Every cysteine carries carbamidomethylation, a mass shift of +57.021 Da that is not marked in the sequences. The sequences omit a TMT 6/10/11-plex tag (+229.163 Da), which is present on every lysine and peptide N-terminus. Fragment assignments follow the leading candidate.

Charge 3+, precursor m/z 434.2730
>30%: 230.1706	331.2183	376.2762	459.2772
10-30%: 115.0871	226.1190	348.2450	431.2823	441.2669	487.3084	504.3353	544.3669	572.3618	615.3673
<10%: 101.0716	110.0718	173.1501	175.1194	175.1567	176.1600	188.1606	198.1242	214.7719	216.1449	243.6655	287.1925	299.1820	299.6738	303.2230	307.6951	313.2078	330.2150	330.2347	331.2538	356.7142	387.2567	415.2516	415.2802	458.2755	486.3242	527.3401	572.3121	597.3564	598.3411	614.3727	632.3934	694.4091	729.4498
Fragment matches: y1 +K = 376.2762 | y2 +Q = 504.3353 | y3 +Q = 632.3934 | y4 +P = 729.4498 | b1 +T = 331.2183 | b2 +Q = 459.2772 | b3 +L = 572.3618 | y2-H2O = 486.3242 | y2-NH3 = 487.3084 | y3-NH3 = 615.3673 | y4-NH3^2 = 356.7142 | b2-H2O = 441.2669 | a1 = 303.2230 | a2 = 431.2823 | a3 = 544.3669 | internal PQ-CO = 198.1242 | internal PQ = 226.1190 | Imm-Q = 101.0716 | whole tag = 230.1706
Call: TQLPQQK [confident, 98%]
Modifications: only the fixed ones
Chemical formula: C52[13C]8H103N13[15N]2O16
Monoisotopic mass: 1299.7916 Da
Precursor mass error: +4.3 ppm
Cleavages seen: 6 of 6
Neutral mass: 1299.797 Da
Order not shown by the fragments: none

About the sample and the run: Material from Mus musculus was analysed. Sample details: material: skeletal muscle. The protein sample was treated with trypsin for digestion. MS instrument: Q Exactive HF.